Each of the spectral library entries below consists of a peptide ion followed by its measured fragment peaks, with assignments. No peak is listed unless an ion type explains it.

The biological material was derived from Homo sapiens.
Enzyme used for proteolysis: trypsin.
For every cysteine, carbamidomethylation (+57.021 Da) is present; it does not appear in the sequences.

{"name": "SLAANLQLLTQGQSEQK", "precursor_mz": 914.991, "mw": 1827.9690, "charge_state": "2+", "moz": [315.204,343.197,386.209,404.215,439.233,440.223,457.246,491.245,542.331,552.312,553.293,570.325,601.292,619.304,676.326,680.373,681.363,698.380,786.379,793.467,794.447,804.378,811.470,887.426,905.433,905.994,1018.516,1131.601,1135.647,1153.670,1210.678,1242.643,1259.664,1338.726,1372.753,1486.795], "RelativeIntensity": [0.05,0.05,0.05,0.06,0.13,0.28,0.14,0.25,0.09,0.15,0.23,0.36,0.10,0.12,1.00,0.11,0.26,0.18,0.05,0.05,0.20,0.18,0.23,0.07,0.58,0.11,0.40,0.54,0.11,0.10,0.05,0.12,0.56,0.05,0.10,0.11], "assignment": ["a4","b4","y3-H2O","y3","b5-H2O","b5-NH3","b5","y4","a6","b6-H2O","b6-NH3","b6","y5-H2O","y5","y6","b7-H2O","b7-NH3","b7","y7-H2O","b8-H2O","b8-NH3","y7","b8","y8-H2O","y8","p-H2O++","y9","y10","b11-H2O","b11","b12","y11-NH3","y11","b13","y12","y13"]}
Certainty: secure